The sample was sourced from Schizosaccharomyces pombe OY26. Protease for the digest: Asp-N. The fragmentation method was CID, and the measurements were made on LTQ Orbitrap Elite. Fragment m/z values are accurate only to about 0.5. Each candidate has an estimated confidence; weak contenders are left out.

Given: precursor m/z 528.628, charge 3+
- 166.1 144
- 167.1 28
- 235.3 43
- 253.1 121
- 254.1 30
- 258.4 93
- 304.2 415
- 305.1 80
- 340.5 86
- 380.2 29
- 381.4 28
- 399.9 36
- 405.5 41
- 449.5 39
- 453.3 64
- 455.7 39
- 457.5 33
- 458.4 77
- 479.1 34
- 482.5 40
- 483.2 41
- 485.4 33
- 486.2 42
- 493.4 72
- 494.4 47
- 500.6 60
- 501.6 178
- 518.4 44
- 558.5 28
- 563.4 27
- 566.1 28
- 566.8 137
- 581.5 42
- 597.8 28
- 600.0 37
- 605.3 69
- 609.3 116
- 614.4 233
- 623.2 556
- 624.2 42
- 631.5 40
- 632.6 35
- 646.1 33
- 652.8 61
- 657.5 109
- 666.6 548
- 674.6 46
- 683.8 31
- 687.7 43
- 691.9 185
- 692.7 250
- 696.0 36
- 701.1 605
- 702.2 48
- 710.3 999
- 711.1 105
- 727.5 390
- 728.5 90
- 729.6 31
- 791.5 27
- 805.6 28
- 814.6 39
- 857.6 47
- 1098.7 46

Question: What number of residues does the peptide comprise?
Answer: Number of residues: 14.

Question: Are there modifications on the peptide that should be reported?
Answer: No modifications to list.

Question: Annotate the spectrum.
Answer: 166.1 is y_1+ | 253.1 is y_2+ | 453.3 is y_4+ | 857.6 is y_7+ | 258.4 is b_5++ | 614.4 is b_6+ | 727.5 is b_7+ | 566.8 is b_10++ | 623.2 is b_11++ | 666.6 is b_12++ | 710.3 is b_13++ | 657.5 is b_12-H2O++ | 701.1 is b_13-H2O++ | 728.5 is b_7+ M+1

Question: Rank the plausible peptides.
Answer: DSLKAVIKEFLSSF
Posterior probability: 0.99
Also possible: nothing close

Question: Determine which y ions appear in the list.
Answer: y1, y2, y4 and y7.

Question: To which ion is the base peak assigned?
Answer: What appears at m/z 710.3 is b_13++, namely the first 13 residues (DSLKAVIKEFLSS), charge 2+.

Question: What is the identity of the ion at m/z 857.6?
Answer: m/z 857.6 = y_7+; the last 7 residues (KEFLSSF), charge 1+.

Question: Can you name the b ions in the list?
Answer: b5, b6, b7, b10, b11, b12 and b13.